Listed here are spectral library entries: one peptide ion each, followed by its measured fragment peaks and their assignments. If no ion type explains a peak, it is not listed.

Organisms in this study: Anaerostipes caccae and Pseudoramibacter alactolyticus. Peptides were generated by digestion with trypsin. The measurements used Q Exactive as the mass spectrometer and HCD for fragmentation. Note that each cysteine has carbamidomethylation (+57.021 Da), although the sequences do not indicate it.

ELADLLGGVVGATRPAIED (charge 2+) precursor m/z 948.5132
Peak: 157.133 / 8 int. LA-CO
Peak: 169.097 / 7 int. PA
Peak: 185.127 / 7 int. LA
Peak: 215.139 / 17 a2
Peak: 227.175 / 7 int. LL
Peak: 228.135 / 8 int. LGG
Peak: 243.134 / 11 b2
Peak: 300.157 / 9 int. LAD
Peak: 358.168 / 6 y3-H2O
Peak: 411.189 / 17 b4-H2O
Peak: 429.197 / 15 b4
Peak: 514.289 / 8 a5
Peak: 524.275 / 10 b5-H2O
Peak: 542.283 / 21 b5
Peak: 544.264 / 10 y5
Peak: 655.365 / 11 b6
Peak: 700.365 / 10 y6
Peak: 801.408 / 12 y7
Peak: 868.494 / 7 b9
Peak: 929.474 / 54 y9
Peak: 1028.534 / 45 y10
Peak: 1127.607 / 11 y11
Peak: 1184.635 / 33 y12
Peak: 1241.646 / 100 y13
Peak: 1352.752 / 16 b14
Peak: 1354.733 / 39 y14
Confidence: 99%

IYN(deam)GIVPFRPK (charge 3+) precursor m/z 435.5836
Peak: 120.081 / 19 immonium F
Peak: 129.102 / 31 y1-H2O
Peak: 130.086 / 4 y1-NH3
Peak: 136.075 / 52 immonium Y
Peak: 143.118 / 8 int. GI-CO
Peak: 147.112 / 14 y1
Peak: 171.113 / 5 int. GI
Peak: 244.166 / 5 y2
Peak: 249.159 / 26 a2
Peak: 277.153 / 6 b2
Peak: 279.098 / 7 int. YN(deam)
Peak: 286.140 / 30 int. N(deam)GI
Peak: 322.697 / 10 y5²⁺
Peak: 336.119 / 20 int. YN(deam)G
Peak: 401.229 / 12 int. PFR
Peak: 421.206 / 13 a4
Peak: 449.205 / 11 b4
Peak: 547.336 / 11 y4
Peak: 627.362 / 5 y5-NH3
Peak: 644.387 / 100 y5
Peak: 743.452 / 24 y6
Peak: 913.552 / 5 y8
Peak: 1028.581 / 4 y9
Confidence: 98%